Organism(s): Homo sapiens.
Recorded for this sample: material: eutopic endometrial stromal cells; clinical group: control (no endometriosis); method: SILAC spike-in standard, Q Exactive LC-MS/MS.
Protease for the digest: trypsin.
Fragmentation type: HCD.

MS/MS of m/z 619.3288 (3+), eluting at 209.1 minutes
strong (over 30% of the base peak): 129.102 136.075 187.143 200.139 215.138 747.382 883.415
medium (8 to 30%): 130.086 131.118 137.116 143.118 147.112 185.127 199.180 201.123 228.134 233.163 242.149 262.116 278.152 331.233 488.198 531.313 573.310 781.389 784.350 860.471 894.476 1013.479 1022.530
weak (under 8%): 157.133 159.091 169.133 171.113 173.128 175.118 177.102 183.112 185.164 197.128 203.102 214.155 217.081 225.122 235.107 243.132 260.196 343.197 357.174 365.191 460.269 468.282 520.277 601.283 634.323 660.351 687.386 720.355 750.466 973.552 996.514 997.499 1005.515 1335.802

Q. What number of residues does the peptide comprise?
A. The peptide is 16 residues long.

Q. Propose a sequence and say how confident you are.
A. YKEEYAVLISEAQ(deam)AIK, 99%

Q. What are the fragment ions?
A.
y1: 147.112
y2: 260.196
y3: 331.233
y4: 460.269
y5: 531.313
y6: 660.351
y7: 747.382
y8: 860.471
y9: 973.552
b6: 784.350
b7: 883.415
b8: 996.514
y1-H2O: 129.102
y1-NH3: 130.086
y7-H2O^2: 365.191
immonium Y: 136.075